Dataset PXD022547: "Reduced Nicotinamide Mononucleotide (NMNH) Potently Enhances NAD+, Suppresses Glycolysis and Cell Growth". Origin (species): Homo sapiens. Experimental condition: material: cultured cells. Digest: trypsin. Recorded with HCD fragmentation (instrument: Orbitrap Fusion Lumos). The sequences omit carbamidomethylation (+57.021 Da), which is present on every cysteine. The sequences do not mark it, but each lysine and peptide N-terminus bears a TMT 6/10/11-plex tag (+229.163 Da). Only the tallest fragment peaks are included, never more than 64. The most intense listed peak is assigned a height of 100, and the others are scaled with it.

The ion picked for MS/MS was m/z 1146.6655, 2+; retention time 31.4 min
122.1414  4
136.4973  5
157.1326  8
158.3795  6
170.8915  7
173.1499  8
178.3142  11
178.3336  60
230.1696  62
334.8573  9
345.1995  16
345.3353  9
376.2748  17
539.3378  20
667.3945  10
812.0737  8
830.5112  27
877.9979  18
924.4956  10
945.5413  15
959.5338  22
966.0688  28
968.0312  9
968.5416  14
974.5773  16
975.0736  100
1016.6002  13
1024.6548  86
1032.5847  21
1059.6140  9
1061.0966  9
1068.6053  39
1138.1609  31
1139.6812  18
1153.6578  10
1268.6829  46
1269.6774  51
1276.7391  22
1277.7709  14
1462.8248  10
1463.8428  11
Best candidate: DQKWHDKQYK
Confidence: secure
Runners-up: none found
Chemical formula: C94[13C]16H170N22[15N]4O26
Monoisotopic mass: 2291.3198 Da
Precursor mass error: -1.5 ppm
Matched intensity: 53%
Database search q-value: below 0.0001
From protein: Small ribosomal subunit protein uS12 (RPS23, P62266)
Neutral mass: 2291.316 Da
Peak labels:
122.1414  4 "n/a"
136.4973  5 "n/a"
157.1326  8 "n/a"
158.3795  6 "n/a"
170.8915  7 "n/a"
173.1499  8 "n/a"
178.3142  11 "n/a"
178.3336  60 "n/a"
230.1696  62 "whole tag"
334.8573  9 "n/a"
345.1995  16 "b1"
345.3353  9 "n/a"
376.2748  17 "y1"
539.3378  20 "y2"
667.3945  10 "y3"
812.0737  8 "n/a"
830.5112  27 "b3"
877.9979  18 "n/a"
924.4956  10 "n/a"
945.5413  15 "n/a"
959.5338  22 "n/a"
966.0688  28 "y9-17^2+"
968.0312  9 "n/a"
968.5416  14 "n/a"
974.5773  16 "y9^2+"
975.0736  100 "n/a"
1016.6002  13 "b4"
1024.6548  86 "y4"
1032.5847  21 "n/a"
1059.6140  9 "n/a"
1061.0966  9 "n/a"
1068.6053  39 "n/a"
1138.1609  31 "precursor-17^2+"
1139.6812  18 "y5"
1153.6578  10 "b5"
1268.6829  46 "b6"
1269.6774  51 "b6 M+1"
1276.7391  22 "y6"
1277.7709  14 "n/a"
1462.8248  10 "y7"
1463.8428  11 "n/a"